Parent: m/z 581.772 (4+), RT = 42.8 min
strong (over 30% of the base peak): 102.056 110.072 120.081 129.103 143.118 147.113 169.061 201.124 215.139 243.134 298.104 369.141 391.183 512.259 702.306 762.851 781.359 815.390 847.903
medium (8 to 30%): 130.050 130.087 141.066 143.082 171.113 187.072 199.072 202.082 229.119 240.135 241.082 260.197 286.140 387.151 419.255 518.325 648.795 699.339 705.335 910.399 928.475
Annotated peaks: 512.259: y(4), 781.359: y(7), 391.183: y(7)²⁺, 910.399: y(8), 648.795: y(11)²⁺, 705.335: y(12)²⁺, 762.851: y(13)²⁺, 847.903: y(15)²⁺, 187.072: b(2), 169.061: b(2)-H2O, 298.104: b(3)-H2O, 102.056: a(1), 286.140: internal-GLD, 110.072: immonium H
Sequence: EGESNLGLDLEEKEPGDHERA (0.90)
Modified residues: none; Monoisotopic mass: 2323.0564 Da; Backbone bonds with an ion: 8 of 20; Protein: Small integral membrane protein 24 (SMIM24, O75264); Protein's organism: Homo sapiens; Residues the ladder does not order: E1-G2, E3-L6, G7-L8, E11-K13, P15-D17, H18-A21

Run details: The sample was taken from Homo sapiens. Experimental condition: material: kidney tissue; method: LC-MS/MS, Q Exactive HF. Method used for fragmentation: HCD.